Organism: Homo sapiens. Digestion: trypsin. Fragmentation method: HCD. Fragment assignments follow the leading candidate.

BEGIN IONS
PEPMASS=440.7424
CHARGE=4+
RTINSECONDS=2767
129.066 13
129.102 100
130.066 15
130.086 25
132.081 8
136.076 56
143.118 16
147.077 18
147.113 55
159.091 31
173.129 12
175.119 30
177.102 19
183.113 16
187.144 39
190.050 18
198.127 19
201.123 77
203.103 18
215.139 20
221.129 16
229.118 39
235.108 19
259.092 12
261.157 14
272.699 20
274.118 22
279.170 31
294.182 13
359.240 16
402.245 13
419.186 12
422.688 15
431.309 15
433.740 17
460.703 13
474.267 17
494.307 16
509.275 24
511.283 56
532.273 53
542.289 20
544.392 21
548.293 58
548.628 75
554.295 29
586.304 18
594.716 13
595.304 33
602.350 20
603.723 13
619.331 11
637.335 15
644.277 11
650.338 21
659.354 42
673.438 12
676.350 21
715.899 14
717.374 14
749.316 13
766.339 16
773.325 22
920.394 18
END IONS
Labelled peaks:
  147.113 y1
  431.309 y3
  544.392 y4
  272.699 y4++
  673.438 y5
  595.304 y9++
  659.354 y10++
  715.899 y11++
  511.283 y12+++
  554.295 y13+++
  229.118 b2
  129.102 y1-H2O
  130.086 y1-NH3
  586.304 y9-H2O++
  201.123 a2
Candidate peptides:
#1 VETLKEEEEELKRK | 99%
Molecular formula: C75H130N20O28
Monoisotopic mass: 1758.9363 Da
Bonds covered: 9 of 13
Observed mass: 1758.940 Da